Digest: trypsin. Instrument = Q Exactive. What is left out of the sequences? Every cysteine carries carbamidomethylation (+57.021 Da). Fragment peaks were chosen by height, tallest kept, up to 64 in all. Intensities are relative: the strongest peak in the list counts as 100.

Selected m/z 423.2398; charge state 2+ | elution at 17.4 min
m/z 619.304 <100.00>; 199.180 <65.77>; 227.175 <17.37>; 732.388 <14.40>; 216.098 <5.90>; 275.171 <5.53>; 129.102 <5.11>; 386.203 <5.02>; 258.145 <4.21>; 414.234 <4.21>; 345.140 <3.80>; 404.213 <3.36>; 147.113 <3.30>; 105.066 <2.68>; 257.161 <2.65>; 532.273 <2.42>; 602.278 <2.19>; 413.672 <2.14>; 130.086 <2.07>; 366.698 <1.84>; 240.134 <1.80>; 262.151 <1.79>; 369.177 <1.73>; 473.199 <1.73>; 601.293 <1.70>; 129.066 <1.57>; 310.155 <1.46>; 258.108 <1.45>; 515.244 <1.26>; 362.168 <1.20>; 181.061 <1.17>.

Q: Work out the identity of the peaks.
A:
m/z 147.113: y1 +K
m/z 275.171: y2 +Q
m/z 404.213: y3 +E
m/z 532.273: y4 +Q
m/z 619.304: y5 +S
m/z 310.155: y5^2
m/z 732.388: y6 +I
m/z 366.698: y6^2
m/z 227.175: b2 +LI
m/z 129.102: y1-H2O
m/z 130.086: y1-NH3
m/z 257.161: y2-H2O
m/z 258.145: y2-NH3
m/z 386.203: y3-H2O
m/z 515.244: y4-NH3
m/z 601.293: y5-H2O
m/z 602.278: y5-NH3
m/z 199.180: a2
m/z 414.234: parent-H2O^2
m/z 216.098: internal-SQ
m/z 258.108: internal-QE
m/z 345.140: internal-SQE
m/z 473.199: internal-SQEQ

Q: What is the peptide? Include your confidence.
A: LISQEQK
Chance of being right: 99%

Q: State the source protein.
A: Pyruvate kinase (Bma-pyk-1, A0A7I4NLE3), residues 24 to 30.

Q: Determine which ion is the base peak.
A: mz=619.304; ion=y5; description=the last 5 residues (SQEQK), charge 1+

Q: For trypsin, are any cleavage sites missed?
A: There are none.

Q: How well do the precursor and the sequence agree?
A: The error is -0.5 ppm, given a calculated m/z of 423.2400.